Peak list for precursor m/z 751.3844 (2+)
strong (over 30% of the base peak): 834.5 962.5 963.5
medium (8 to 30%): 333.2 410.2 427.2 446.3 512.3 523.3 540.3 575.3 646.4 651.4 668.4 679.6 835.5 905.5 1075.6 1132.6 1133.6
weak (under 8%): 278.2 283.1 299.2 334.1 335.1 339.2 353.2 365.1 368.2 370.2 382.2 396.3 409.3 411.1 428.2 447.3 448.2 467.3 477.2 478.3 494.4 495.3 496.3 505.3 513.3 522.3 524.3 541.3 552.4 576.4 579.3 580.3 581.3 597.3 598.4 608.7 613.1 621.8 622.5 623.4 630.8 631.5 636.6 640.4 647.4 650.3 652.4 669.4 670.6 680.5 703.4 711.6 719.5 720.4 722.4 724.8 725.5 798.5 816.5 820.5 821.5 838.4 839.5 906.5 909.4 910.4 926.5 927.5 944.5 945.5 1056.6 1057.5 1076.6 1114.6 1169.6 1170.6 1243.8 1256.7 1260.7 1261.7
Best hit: [Carbamidomethyl]-SPQGLGASTAEISAR, 75%
Neutral mass: 1500.754 Da
Marked peaks: 333.2 is y3; 446.3 is y4; 575.3 is y5; 646.4 is y6; 834.5 is y8; 905.5 is y9; 962.5 is y10; 1075.6 is y11; 1132.6 is y12; 1260.7 is y13; 679.6 is y14++; 427.2 is b4; 540.3 is b5; 597.3 is b6; 668.4 is b7; 1056.6 is b11; 1169.6 is b12; 944.5 is y10-H2O; 353.2 is b3-NH3; 410.2 is b4-NH3; 522.3 is b5-H2O; 523.3 is b5-NH3; 579.3 is b6-H2O; 580.3 is b6-NH3; 650.3 is b7-H2O; 651.4 is b7-NH3; 838.4 is b9-H2O; 909.4 is b10-H2O; 512.3 is a5; 411.1 is b4-NH3 iso1; 447.3 is y4 iso1; 524.3 is b5-NH3 iso1; 541.3 is b5 iso1; 576.4 is y5 iso1; 581.3 is b6-NH3 iso1; 598.4 is b6 iso1; 647.4 is y6 iso1; 652.4 is b7-NH3 iso1; 669.4 is b7 iso1; 835.5 is y8 iso1; 839.5 is b9-H2O iso1; 906.5 is y9 iso1; 963.5 is y10 iso1; 1076.6 is y11 iso1; 1133.6 is y12 iso1; 1170.6 is b12 iso1; 1261.7 is y13 iso1

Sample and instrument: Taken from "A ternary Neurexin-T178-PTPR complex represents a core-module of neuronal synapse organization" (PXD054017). The study covers Mus musculus and Rattus norvegicus. Sample details: material: brain membrane fraction; treatment: affinity purification with anti-NRX1-3; method: Orbitrap Elite, CID top10. Enzyme used for proteolysis: trypsin. The fragment scans are low resolution (about ±0.5 m/z).